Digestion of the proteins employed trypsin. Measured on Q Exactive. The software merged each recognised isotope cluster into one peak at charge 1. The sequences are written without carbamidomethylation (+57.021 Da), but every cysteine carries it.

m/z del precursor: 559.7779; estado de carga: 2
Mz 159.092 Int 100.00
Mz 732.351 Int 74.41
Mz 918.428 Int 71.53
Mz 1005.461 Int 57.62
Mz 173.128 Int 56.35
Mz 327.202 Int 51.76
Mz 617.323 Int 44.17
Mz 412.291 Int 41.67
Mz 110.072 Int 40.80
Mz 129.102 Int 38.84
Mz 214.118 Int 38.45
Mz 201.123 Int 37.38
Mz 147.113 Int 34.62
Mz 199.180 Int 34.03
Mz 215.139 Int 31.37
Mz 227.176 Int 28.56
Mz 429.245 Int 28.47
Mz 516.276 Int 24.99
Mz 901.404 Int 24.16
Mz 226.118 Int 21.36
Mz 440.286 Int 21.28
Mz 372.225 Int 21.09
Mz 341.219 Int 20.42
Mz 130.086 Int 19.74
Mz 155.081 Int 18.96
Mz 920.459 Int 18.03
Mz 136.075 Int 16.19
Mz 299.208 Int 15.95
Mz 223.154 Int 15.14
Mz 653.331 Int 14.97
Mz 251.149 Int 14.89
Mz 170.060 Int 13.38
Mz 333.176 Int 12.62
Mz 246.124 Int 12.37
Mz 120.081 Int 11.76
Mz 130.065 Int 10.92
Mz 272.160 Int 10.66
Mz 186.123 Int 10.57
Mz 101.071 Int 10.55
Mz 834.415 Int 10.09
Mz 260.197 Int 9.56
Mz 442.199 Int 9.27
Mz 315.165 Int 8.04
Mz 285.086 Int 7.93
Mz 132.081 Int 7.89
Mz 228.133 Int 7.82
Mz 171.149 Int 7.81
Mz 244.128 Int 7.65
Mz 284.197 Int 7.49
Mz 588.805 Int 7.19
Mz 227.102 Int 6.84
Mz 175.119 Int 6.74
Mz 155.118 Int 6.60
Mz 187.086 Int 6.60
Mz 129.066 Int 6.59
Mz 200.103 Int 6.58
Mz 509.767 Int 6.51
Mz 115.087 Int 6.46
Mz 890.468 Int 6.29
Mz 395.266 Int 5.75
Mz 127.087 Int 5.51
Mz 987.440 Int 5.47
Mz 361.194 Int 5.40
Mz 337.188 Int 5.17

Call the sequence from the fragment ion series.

Precursor at m/z 559.7779 and 2+, hence neutral mass 1117.541 Da.

y ions in order from the C-terminus, measured from water plus a proton (19.018):
y1 147.113: +128.095 = K
y3 372.225: +225.112 = a gap that could be P + Q
y4 429.245: +57.020 = G
y5 516.276: +87.031 = S
y6 617.323: +101.047 = T
y7 732.351: +115.028 = D
y8 918.428: +186.077 = W
y9 1005.461: +87.033 = S
Step from the final y ion to the whole peptide (MH+): 113.09 = L/I

These singly charged ions give only part of the sequence: LSWDTSG<gap 225.112>K. Mass does not tell L from I, so L stands for either.

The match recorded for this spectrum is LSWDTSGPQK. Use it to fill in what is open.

- PQ: calculated 225.111, observed 225.112
Whole peptide: calculated 1117.540 Da, measured 1117.541.

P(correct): 99%
What each peak is:
| m/z | ion |
|---|---|
| 101.07 | Q immonium |
| 127.09 | GP-CO internal |
| 129.10 | y1-H2O |
| 130.09 | y1-NH3 |
| 147.11 | y1 |
| 155.08 | GP internal |
| 159.09 | W immonium |
| 173.13 | a2 |
| 201.12 | b2 |
| 226.12 | PQ internal |
| 372.23 | y3 |
| 429.25 | y4 |
| 516.28 | y5 |
| 617.32 | y6 |
| 732.35 | y7 |
| 901.40 | y8-NH3 |
| 918.43 | y8 |
| 1005.46 | y9 |